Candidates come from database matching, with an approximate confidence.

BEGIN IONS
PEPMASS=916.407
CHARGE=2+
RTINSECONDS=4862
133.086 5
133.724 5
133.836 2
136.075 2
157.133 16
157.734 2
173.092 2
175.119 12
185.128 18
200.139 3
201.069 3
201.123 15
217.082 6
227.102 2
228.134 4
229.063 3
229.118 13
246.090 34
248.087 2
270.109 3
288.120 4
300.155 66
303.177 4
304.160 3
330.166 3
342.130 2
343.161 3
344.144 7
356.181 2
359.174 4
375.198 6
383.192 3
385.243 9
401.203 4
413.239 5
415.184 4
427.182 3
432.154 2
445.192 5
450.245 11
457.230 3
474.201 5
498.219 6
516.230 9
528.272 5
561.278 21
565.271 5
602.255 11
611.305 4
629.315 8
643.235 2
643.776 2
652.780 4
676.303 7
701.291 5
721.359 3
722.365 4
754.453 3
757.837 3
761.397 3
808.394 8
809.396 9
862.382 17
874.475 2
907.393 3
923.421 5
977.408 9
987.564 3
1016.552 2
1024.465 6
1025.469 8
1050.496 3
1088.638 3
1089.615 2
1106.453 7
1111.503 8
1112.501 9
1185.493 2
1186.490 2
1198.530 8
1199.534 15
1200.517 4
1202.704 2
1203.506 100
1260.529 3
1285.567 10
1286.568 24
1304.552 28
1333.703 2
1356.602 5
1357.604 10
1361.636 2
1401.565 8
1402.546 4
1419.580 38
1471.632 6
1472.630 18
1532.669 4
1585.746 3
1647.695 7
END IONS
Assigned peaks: 175.12 y1, 304.16 y2, 375.20 y3, 561.28 y4, 676.30 y5, 862.38 y6, 977.41 y7, 1106.45 y8, 1203.51 y9, 602.26 y9²⁺, 1304.55 y10, 652.78 y10²⁺, 1419.58 y11, 1532.67 y12, 1647.70 y13, 185.13 b2, 300.16 b3, 413.24 b4, 629.32 b6, 1185.49 y9-H2O, 643.78 y10-H2O²⁺, 1401.57 y11-H2O, 1402.55 y11-NH3, 701.29 y11-H2O²⁺, 757.84 y12-H2O²⁺, 611.31 b6-H2O, 157.13 a2, 385.24 a4, 201.12 internal LD-CO, 217.08 internal DT, 227.10 internal PE, 229.12 internal LD, 330.17 internal IDT, 342.13 internal PED, 344.14 internal DID, 445.19 internal DIDT, 457.23 internal LDID, 643.24 internal PEDWD, 1186.49 y9-H2O 13C
Ranking: {"ALDIDTPEDWDWAER": "near certain, 99%"}
Modified residues: none | Explained intensity: 59% | Cleavages seen: 13 of 14 | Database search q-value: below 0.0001 | From protein: Acylneuraminate cytidylyltransferase (Pden_0087, A1AY60) | Position in protein: 209-223 | Protein's organism: Paracoccus denitrificans | Order taken from the database: A1-L2
Likely also present: MNIDASSSTDSGVDFGAR/2 at m/z 915.40, with 246.09 b2, 303.18 y3, 359.17 b3, 450.25 y4, 474.20 b4, 565.27 y5, 721.36 y7, 808.39 y8, 923.42 y9, 1024.47 y10, 1111.50 y11, 1198.53 y12, 1285.57 y13, 1356.60 y14, 1471.63 y15

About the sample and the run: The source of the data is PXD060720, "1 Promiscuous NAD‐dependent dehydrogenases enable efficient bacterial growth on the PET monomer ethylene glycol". Species: Paracoccus denitrificans SD1. Digestion was done with trypsin. Mass spectrometer Orbitrap Exploris 480, fragmentation HCD.